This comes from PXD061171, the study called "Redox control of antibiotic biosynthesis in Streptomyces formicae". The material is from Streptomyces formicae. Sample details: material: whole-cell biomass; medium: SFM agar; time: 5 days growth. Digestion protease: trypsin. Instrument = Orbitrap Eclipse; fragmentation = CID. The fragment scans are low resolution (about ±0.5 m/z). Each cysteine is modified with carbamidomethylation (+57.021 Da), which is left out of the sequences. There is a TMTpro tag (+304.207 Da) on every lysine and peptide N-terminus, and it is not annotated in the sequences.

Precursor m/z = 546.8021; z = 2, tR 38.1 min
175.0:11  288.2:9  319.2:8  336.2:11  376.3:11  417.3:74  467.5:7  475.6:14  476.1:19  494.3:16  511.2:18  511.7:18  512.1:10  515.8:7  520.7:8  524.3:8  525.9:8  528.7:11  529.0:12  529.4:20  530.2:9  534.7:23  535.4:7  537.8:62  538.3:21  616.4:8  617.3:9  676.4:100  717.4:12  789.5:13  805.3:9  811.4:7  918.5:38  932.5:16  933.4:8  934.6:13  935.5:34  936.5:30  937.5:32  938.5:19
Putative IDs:
1. AAGGDLER: 0.85
Modified residues: only the fixed ones | Chemical formula: C39[13C]7H78N12[15N]2O16 | Calculated mass: 1091.5896 Da | Precursor error: +0.1 ppm | Share of listed intensity explained: 42% | Bonds covered: 4 of 7
Identified fragments:
175.0,y1
417.3,y3
717.4,y7
376.3,b1
676.4,b5
789.5,b6
918.5,b7
537.8,prec-H2O²⁺